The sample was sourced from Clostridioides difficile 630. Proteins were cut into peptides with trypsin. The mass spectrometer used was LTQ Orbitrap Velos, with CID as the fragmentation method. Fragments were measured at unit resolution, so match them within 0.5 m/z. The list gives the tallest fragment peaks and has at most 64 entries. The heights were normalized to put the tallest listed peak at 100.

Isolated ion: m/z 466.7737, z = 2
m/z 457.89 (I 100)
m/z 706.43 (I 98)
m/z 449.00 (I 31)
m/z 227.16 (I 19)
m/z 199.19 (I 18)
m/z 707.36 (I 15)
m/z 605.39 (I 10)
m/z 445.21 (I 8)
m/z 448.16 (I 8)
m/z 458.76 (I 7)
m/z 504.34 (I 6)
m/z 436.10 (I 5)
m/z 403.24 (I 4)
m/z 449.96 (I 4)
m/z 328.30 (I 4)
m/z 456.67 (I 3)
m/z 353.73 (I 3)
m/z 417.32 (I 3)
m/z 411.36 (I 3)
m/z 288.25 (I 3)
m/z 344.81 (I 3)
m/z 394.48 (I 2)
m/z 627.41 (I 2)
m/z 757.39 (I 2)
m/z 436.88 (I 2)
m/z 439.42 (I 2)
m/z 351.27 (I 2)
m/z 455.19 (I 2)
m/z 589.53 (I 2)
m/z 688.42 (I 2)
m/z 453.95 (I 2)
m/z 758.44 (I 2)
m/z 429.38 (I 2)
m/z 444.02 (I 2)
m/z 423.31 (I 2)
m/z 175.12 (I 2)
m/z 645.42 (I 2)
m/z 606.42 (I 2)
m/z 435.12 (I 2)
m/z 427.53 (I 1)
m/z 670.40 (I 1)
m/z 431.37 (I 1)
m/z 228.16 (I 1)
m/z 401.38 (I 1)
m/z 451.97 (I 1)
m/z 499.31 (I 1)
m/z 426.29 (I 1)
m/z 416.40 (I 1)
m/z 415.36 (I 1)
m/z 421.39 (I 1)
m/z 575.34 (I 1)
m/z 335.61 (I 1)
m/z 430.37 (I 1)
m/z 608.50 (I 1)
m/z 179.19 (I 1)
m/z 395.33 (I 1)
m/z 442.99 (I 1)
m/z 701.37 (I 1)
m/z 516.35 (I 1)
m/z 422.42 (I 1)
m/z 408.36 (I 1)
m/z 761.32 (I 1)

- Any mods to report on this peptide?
  The answer is no.

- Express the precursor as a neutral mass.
  931.533 Da [(m/z − 1.00728) × 2].

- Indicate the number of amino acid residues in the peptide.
  It has 8 residues.

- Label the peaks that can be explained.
  199.19 [a2] | 227.16 [b2] | 288.25 [y2] | 328.30 [b3] | 353.73 [y6++] | 411.36 [b4-H2O] | 417.32 [y3] | 457.89 [precursor-H2O++] | 504.34 [y4] | 605.39 [y5] | 606.42 [y5 M+1] | 627.41 [b6-H2O] | 706.43 [y6] | 707.36 [y6 M+1]

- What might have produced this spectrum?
  LITTSEIR
Match confidence: high
Other candidates: none

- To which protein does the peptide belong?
  Aspartokinase (lysC, Q188C0), residues 367 to 374.